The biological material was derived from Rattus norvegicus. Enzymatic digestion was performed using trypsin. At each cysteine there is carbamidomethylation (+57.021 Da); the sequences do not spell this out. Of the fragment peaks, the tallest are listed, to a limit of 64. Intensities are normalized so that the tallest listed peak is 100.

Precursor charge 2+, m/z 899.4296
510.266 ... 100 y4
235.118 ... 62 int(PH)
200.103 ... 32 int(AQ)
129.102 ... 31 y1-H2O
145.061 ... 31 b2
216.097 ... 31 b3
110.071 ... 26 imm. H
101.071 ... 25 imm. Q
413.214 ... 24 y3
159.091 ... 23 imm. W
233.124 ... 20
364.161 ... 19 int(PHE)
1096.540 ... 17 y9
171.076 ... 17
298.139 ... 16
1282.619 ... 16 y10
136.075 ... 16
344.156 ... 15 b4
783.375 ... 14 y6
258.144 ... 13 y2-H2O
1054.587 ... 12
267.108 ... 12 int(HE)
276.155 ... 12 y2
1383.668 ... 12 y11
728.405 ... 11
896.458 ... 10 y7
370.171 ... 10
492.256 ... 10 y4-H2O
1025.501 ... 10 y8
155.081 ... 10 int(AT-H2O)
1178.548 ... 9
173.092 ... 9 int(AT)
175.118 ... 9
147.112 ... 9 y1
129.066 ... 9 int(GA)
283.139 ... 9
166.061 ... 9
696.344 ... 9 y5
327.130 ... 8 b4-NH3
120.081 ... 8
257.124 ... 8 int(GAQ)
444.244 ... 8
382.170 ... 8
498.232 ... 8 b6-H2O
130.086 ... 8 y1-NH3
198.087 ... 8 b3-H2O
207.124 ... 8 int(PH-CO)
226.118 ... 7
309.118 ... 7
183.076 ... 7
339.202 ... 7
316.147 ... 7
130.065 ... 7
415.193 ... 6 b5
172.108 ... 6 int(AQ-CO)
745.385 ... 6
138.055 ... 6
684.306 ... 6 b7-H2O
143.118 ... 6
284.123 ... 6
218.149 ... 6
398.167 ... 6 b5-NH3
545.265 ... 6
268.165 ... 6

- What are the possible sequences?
  * SGAQATWAELSWPHEK	0.99

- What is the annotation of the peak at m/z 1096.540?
  m/z 1096.540 is labelled y9, which refers to the last 9 residues (AELSWPHEK), charge 1+.

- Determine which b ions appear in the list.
  b2, b3, b4 and b5.

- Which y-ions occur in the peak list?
  y1, y2, y3, y4, y5, y6, y7, y8, y9, y10 and y11.